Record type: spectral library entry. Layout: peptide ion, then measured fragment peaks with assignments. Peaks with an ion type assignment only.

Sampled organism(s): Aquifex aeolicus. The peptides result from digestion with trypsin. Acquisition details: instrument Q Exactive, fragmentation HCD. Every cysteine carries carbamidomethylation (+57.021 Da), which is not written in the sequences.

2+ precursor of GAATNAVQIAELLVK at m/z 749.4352
* 913.57(1000) = y8
* 1012.64(958) = y9
* 1083.68(529) = y10
* 1197.72(470) = y11
* 672.43(461) = y6
* 785.51(453) = y7
* 469.20(319) = b6-NH3
* 896.55(301) = y8-NH3
* 200.10(273) = b3
* 398.17(256) = b5-NH3
* 287.13(250) = ATN internal
* 301.15(204) = b4
* 155.08(203) = AT-H2O internal
* 472.35(199) = y4
* 359.26(179) = y3
* 246.18(169) = y2
* 601.39(153) = y5
* 486.23(149) = b6
* 568.27(148) = b7-NH3
* 283.14(142) = b4-H2O
* 468.22(137) = b6-H2O
* 1298.77(128) = y12
* 216.10(127) = TN internal
* 173.09(120) = AT internal
* 358.17(114) = AATN internal
* 585.30(106) = b7
* 397.18(104) = b5-H2O
* 427.26(103) = IAEL internal
* 895.57(89) = y8-H2O
* 567.29(83) = b7-H2O
* 269.12(77) = ATN-H2O internal
* 186.09(65) = NA internal
* 285.16(64) = NAV internal
* 415.19(62) = b5
* 228.13(59) = VQ internal
* 442.23(58) = QIAE internal
* 273.16(48) = a4
* 227.18(44) = LL internal
* 299.17(42) = AVQ internal
* 199.18(41) = LL-CO internal
* 1180.69(41) = y11-NH3
* 458.24(38) = a6
* 386.20(37) = TNAV internal
Confidence: secure